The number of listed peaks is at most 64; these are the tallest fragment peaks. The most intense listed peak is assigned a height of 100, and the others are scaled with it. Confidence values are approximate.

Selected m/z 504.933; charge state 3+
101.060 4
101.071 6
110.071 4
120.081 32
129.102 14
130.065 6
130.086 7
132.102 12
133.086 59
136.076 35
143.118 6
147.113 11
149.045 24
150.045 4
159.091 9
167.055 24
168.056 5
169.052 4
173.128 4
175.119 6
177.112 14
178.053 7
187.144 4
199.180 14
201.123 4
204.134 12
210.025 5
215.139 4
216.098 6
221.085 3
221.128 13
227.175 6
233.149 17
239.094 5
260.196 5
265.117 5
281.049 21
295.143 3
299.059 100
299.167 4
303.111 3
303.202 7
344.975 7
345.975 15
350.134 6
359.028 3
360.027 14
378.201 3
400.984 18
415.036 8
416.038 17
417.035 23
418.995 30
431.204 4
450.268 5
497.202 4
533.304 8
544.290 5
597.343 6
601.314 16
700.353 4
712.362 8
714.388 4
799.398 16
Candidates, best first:
1) KNGMIGLSDFFVGK: 0.99
Theoretical neutral mass: 1511.7806 Da | Explained intensity: 19% | Cleavages seen: 10 of 13 | Observed mass: 1511.777 Da | Order taken from the database: K1-M4
Peaks accounted for: 120.081 is immonium F, 129.102 is y1-H2O+, 130.086 is y1-NH3+, 147.113 is y1+, 204.134 is y2+, 303.202 is y3+, 431.204 is b4+, 450.268 is y4+, 544.290 is b5+, 597.343 is y5+, 601.314 is b6+, 712.362 is y6+, 714.388 is b7+, 799.398 is y7+

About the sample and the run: Biological source: Mus musculus. Experimental condition: material: testis; genotype: wild type; treatment: anti-DNALI1 immunoprecipitation; extract: anti-DNALI1 immunoprecipitate; method: Orbitrap Fusion HCD DDA. Proteolysis was carried out with trypsin. Processing: isotope clusters collapsed and converted to charge 1; other peaks left as measured.